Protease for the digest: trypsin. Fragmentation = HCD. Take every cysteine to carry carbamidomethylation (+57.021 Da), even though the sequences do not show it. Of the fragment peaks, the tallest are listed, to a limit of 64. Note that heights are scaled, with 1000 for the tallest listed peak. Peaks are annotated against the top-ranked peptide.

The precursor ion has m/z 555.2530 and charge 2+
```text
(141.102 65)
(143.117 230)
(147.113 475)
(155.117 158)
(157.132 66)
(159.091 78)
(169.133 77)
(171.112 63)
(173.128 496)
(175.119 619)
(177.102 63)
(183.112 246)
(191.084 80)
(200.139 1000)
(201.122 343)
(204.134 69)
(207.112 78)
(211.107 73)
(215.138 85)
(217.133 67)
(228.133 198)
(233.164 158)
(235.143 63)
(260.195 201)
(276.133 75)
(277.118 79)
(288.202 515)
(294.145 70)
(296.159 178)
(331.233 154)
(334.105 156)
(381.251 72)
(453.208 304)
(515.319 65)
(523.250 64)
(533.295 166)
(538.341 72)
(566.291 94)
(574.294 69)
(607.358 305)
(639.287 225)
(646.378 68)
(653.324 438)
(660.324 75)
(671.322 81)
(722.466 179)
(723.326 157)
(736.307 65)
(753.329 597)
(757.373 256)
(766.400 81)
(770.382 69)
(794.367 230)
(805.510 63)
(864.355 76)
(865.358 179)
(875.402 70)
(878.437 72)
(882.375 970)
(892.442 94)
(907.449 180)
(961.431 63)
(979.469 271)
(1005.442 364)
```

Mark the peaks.
159.09 = imm W; 175.12 = y1; 200.14 = a2; 211.11 = b2-NH3; 228.13 = b2; 453.21 = y3; 639.29 = y4; 736.31 = y5-NH3; 753.33 = y5; 864.36 = y6-H2O; 882.38 = y6

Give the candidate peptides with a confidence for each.
NLENWYDR
Chance of being right: 99%
Not ruled out: nothing close
Likely interfering peptide: SILAAEFNDK/2 at m/z 554.29, with 147.11 = y1; 201.12 = b2; 523.25 = y4; 723.33 = y6; 794.37 = y7; 907.45 = y8